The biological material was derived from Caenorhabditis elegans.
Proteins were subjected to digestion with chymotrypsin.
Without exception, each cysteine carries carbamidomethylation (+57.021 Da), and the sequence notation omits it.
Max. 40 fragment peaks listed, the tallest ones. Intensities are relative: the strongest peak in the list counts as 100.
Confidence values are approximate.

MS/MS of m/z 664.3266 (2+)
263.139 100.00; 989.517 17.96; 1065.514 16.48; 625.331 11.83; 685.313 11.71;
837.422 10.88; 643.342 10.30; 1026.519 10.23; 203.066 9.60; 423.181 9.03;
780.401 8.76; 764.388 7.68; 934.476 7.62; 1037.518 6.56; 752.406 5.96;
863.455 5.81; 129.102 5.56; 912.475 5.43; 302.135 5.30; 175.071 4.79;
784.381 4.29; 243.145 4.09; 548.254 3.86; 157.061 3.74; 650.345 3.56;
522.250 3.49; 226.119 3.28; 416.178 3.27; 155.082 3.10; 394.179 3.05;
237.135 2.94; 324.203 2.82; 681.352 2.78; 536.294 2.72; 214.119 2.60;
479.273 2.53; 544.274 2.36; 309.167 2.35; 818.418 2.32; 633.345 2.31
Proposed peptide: SDVNKVHGPMPF [99%]
Mods: none
Elemental formula: C59H90N16O17S
Matched intensity: 80%
Cleavages seen: 9 of 11
Order not shown by the fragments: S1-D2, P11-F12
Ion assignments:
  263.139 y2
  1065.514 b10
  625.331 b6-H2O
  685.313 y6
  837.422 b8
  643.342 b6
  1026.519 y9
  203.066 b2
  423.181 HGPM internal
  780.401 b7
  934.476 b9
  1037.518 a10
  752.406 a7
  912.475 y8
  302.135 b3
  175.071 a2
  784.381 y7
  243.145 NK internal
  548.254 y5
  416.178 b4
  155.082 GP internal
  394.179 y3
  237.135 VH internal
  214.119 VN internal
  479.273 NKVH internal
  544.274 b5